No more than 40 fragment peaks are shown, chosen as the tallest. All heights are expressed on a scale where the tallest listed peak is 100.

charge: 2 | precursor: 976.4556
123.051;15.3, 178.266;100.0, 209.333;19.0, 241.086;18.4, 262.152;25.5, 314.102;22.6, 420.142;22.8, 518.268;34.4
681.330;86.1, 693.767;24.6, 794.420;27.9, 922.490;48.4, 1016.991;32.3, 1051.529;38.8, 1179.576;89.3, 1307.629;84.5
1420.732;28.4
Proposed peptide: AEDSEIQQEQIYQQSR, 0.99
Mods: none; Theoretical neutral mass: 1950.8919 Da; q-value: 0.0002; From protein: UPF0449 protein C19orf25 homolog (Q9D7E4); Position in protein: 52-67; Stretches of unproven order: A1-E5, S15-R16
Annotated peaks:
262.152 y2
518.268 y4
681.330 y5
794.420 y6
922.490 y7
1051.529 y8
1179.576 y9
1307.629 y10
1420.732 y11

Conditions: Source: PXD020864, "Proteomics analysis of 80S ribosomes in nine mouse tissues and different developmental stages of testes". This sample is of Mus musculus origin. Conditions of this sample: material: testis; time: adult; extract: 80S ribosome (monosome) proteins. Digested with trypsin. Fragmentation by HCD; spectra measured on Orbitrap Fusion Lumos.